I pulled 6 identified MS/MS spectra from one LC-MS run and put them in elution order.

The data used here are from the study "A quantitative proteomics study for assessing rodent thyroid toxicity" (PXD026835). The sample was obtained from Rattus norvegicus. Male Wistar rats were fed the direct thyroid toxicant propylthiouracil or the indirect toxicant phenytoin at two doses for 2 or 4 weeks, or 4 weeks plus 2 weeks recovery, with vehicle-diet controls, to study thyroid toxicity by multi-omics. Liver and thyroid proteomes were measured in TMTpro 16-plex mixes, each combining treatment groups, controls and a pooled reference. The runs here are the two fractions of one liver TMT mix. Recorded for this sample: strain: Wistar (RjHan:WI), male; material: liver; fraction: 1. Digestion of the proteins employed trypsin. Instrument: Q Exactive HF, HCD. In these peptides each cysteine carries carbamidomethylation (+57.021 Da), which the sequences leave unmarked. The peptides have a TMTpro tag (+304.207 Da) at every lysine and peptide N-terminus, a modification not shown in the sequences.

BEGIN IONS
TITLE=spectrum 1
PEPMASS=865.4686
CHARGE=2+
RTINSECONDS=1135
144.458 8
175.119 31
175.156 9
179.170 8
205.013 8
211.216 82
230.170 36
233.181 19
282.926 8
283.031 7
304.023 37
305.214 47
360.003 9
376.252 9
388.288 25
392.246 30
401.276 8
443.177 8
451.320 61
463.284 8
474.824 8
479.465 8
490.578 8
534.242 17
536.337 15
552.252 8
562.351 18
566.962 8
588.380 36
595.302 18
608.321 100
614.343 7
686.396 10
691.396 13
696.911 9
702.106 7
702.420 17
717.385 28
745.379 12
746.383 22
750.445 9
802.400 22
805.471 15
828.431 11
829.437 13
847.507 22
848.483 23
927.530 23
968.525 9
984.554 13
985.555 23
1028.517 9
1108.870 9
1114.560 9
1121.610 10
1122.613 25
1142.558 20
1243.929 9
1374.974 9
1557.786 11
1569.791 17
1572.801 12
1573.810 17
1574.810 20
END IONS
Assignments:
451.320: y1 +K
588.380: y2 +H
702.420: y3 +N
927.530: y5 +PQ
984.554: y6 +G
1121.610: y7 +H
392.246: b1 +S
608.321: b3 +TD
745.379: b4 +H
802.400: b5 +G
717.385: a4
305.214: whole tag
746.383: b4 isotope
985.555: y6 isotope
1122.613: y7 isotope
Top candidate: STDHGPQNHK with an M+1 precursor (0.99)
Modifications: only the fixed ones
Share of listed intensity explained: 40%
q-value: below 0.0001
Observed mass: 1728.923 Da (M+1 peak)

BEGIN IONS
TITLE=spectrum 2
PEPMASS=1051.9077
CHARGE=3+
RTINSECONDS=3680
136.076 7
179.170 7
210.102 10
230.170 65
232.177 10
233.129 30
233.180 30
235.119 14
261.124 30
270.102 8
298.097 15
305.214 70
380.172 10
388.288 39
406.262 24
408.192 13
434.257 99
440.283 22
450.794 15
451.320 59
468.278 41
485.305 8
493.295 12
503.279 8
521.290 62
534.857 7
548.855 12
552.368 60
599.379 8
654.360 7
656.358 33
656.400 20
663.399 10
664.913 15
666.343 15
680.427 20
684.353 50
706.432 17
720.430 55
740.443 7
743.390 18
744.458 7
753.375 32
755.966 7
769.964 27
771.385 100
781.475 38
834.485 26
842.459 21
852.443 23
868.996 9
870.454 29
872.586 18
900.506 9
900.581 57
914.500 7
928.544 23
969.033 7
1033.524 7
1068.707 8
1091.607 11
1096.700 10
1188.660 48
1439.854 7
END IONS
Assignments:
451.320: y1 +K
552.368: y2 +T
680.427: y3 +Q
781.475: y4 +T
928.544: y5 +F
1091.607: y6 +Y
1188.660: y7 +P
468.278: b1 +Y
900.581: b2 +K
450.794: b2++
1096.700: b4 +PV
548.855: b4++
599.379: b5++ +T
656.400: b6++ +N
1439.854: b7 +Q
720.430: b7++
769.964: b8++ +V
834.485: b9++ +E
914.500: b10++ +C
663.399: y3-NH3
654.360: y8-H2O++
440.283: a1
872.586: a2
1068.707: a4
408.192: int PYF
136.076: immonium Y
305.214: whole tag
Top candidate: YKPVTNQVECHPYFTQTK with an M+1 precursor (0.99)
Modifications: only the fixed ones
Share of listed intensity explained: 44%
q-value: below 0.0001
Observed mass: 3152.701 Da (M+1 peak)

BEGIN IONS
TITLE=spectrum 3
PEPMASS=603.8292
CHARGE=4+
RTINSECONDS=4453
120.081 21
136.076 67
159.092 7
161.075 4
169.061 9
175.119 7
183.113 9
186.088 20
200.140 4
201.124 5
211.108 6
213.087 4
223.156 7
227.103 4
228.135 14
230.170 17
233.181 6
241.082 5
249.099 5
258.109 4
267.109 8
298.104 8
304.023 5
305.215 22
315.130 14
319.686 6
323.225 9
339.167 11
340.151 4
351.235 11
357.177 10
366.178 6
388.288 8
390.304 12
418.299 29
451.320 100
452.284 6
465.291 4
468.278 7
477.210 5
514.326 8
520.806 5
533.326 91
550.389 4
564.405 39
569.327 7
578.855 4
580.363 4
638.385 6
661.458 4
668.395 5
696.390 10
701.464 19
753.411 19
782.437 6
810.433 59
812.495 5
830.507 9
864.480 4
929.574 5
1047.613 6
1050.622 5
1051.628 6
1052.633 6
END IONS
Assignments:
451.320: y1 +K
564.405: y2 +I
701.464: y3 +H
351.235: y3++
830.507: y4 +E
929.574: y5 +V
465.291: y5++
578.855: y7++ +VQ
418.299: b1 +L
533.326: b2 +D
696.390: b3 +Y
753.411: b4 +G
810.433: b5 +G
812.495: y4-H2O
520.806: y6-NH3++
390.304: a1
668.395: a3
782.437: a5
186.088: int GQ
200.140: int VQ-CO
228.135: int VQ
249.099: int EH-H2O
258.109: int QE
267.109: int EH
315.130: int GQE
339.167: int QEV-H2O
357.177: int QEV
366.178: int VEH
136.076: immonium Y
305.215: whole tag
Top candidate: LDYGGMGQEVQVEHIK with an M+1 precursor (0.99)
Modifications: only the fixed ones
Share of listed intensity explained: 73%
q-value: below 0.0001
Observed mass: 2411.288 Da (M+1 peak)

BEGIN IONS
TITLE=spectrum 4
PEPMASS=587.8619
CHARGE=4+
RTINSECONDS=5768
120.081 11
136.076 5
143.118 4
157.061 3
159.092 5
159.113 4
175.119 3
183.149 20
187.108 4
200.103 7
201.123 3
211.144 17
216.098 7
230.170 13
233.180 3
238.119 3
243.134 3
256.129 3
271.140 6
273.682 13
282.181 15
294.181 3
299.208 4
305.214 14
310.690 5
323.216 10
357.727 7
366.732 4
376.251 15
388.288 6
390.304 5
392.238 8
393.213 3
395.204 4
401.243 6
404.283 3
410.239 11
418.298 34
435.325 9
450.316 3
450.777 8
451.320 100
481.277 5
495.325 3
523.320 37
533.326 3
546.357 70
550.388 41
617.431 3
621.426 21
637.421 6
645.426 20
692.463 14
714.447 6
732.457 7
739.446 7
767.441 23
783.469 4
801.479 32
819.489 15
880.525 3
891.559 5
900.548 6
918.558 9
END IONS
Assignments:
451.320: y1 +K
550.388: y2 +V
621.426: y3 +A
692.463: y4 +A
891.559: y6 +AQ
418.298: b1 +L
546.357: b2 +Q
645.426: b3 +V
732.457: b4 +S
819.489: b5 +S
918.558: b6 +V
714.447: b4-H2O
801.479: b5-H2O
900.548: b6-H2O
390.304: a1
617.431: a3
159.113: int VS-CO
183.149: int PL-CO
187.108: int VS
200.103: int AQ
201.123: int LS
211.144: int PL
216.098: int SQ
271.140: int AQA
282.181: int PLA
410.239: int QPLA
481.277: int PLAQA
305.214: whole tag
Top candidate: LQVSSVLSQPLAQAAVK with an M+1 precursor (0.99)
Modifications: only the fixed ones
Share of listed intensity explained: 66%
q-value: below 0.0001
Observed mass: 2347.418 Da (M+1 peak)

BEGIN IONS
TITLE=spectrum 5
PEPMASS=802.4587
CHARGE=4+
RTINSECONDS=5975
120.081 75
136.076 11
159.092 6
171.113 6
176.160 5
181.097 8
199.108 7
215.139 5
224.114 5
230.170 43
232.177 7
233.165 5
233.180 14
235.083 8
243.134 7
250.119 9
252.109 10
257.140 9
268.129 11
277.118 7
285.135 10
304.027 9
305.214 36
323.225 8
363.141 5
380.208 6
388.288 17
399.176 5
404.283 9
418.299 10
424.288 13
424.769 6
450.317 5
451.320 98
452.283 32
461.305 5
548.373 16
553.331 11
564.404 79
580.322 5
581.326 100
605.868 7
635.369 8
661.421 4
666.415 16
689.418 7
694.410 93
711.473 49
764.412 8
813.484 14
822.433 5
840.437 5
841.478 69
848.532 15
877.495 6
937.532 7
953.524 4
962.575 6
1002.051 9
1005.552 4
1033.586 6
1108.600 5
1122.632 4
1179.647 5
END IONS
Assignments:
451.320: y1 +K
564.404: y2 +I
711.473: y3 +F
848.532: y4 +H
424.769: y4++
962.575: y5 +N
452.283: b1 +F
581.326: b2 +E
694.410: b3 +I
841.478: b4 +F
937.532: b11++
1002.051: b12++ +E
1122.632: b14++ +LQ
1179.647: b15++ +N
1108.600: b7-H2O
424.288: a1
553.331: a2
666.415: a3
813.484: a4
171.113: int PT-CO
181.097: int PT-H2O
199.108: int PT
215.139: int EI-CO
224.114: int NH-CO
243.134: int EI
252.109: int NH
257.140: int HF-CO
285.135: int HF
399.176: int NHF
635.369: int SKD
764.412: int SKDE
120.081: immonium F
305.214: whole tag
Top candidate: FEIFPTSISKDELQNHFIK with an M+1 precursor (0.99)
Modifications: only the fixed ones
Share of listed intensity explained: 76%
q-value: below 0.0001
Observed mass: 3205.806 Da (M+1 peak)

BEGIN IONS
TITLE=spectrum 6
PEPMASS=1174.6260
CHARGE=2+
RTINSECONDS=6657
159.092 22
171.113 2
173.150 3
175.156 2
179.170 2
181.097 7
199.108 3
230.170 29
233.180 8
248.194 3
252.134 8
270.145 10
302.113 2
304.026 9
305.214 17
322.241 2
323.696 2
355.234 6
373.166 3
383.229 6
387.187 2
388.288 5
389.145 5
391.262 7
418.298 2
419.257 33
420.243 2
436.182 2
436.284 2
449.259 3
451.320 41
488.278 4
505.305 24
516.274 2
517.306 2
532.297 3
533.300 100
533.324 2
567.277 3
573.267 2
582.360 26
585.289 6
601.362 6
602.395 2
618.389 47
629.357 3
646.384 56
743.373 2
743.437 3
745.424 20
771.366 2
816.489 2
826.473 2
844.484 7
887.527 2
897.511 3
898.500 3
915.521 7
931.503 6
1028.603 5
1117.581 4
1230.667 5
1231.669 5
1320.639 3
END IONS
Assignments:
451.320: y1 +K
582.360: y2 +M
745.424: y3 +Y
931.503: y4 +W
1117.581: y5 +W
419.257: b1 +N
533.300: b2 +N
646.384: b3 +L
743.437: b4 +P
844.484: b5 +T
915.521: b6 +A
1028.603: b7 +I
1230.667: b9 +SD
743.373: y9-H2O++
516.274: b2-NH3
629.357: b3-NH3
826.473: b5-H2O
897.511: b6-H2O
898.500: b6-NH3
391.262: a1
505.305: a2
618.389: a3
816.489: a5
887.527: a6
171.113: int PT-CO
181.097: int PT-H2O
199.108: int PT
252.134: int PTA-H2O
270.145: int PTA
302.113: int DW
373.166: int WW
383.229: int LPTA
387.187: int AISD
389.145: int SDW
585.289: int PTAISD
159.092: immonium W
305.214: whole tag
1231.669: b9 isotope
Top candidate: NNLPTAISDWWYMK with an M+1 precursor (0.99)
Modifications: only the fixed ones
Share of listed intensity explained: 82%
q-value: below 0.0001
Observed mass: 2347.237 Da (M+1 peak)